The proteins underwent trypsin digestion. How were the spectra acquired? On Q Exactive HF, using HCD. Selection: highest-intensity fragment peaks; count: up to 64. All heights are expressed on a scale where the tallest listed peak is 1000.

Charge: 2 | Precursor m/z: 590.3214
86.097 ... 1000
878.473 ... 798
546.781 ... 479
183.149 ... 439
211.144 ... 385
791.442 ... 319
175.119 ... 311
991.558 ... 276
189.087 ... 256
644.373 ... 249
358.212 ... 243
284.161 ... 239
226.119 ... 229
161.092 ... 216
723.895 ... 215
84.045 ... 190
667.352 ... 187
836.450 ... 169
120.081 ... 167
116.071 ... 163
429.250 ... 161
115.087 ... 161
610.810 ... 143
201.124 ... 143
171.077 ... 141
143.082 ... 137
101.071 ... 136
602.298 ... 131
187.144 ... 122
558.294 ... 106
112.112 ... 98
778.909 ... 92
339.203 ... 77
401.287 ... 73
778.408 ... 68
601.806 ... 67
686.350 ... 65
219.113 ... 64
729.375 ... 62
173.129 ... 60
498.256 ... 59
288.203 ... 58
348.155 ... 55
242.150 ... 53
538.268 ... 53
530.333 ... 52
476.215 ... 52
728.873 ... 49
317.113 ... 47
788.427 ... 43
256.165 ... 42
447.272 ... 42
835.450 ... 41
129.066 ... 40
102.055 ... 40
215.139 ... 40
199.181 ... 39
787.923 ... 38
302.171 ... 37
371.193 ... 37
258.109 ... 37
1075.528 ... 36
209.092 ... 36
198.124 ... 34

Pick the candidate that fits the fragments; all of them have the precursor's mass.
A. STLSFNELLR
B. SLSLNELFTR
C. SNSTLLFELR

Best fit: A

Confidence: 0.99
Fragment ions:
m/z 84.045: immonium E-H2O
m/z 86.097: immonium L/I
m/z 102.055: immonium E
m/z 120.081: immonium F
m/z 161.092: a2+
m/z 171.077: b2-H2O+
m/z 173.129: int. LS-CO
m/z 175.119: y1+
m/z 187.144: int. TL-CO
m/z 189.087: b2+
m/z 201.124: int. LS
m/z 215.139: int. TL
m/z 284.161: b3-H2O+
m/z 288.203: y2+
m/z 302.171: b3+
m/z 371.193: b4-H2O+
m/z 401.287: y3+
m/z 530.333: y4+
m/z 644.373: y5+
m/z 791.442: y6+
m/z 878.473: y7+
m/z 991.558: y8+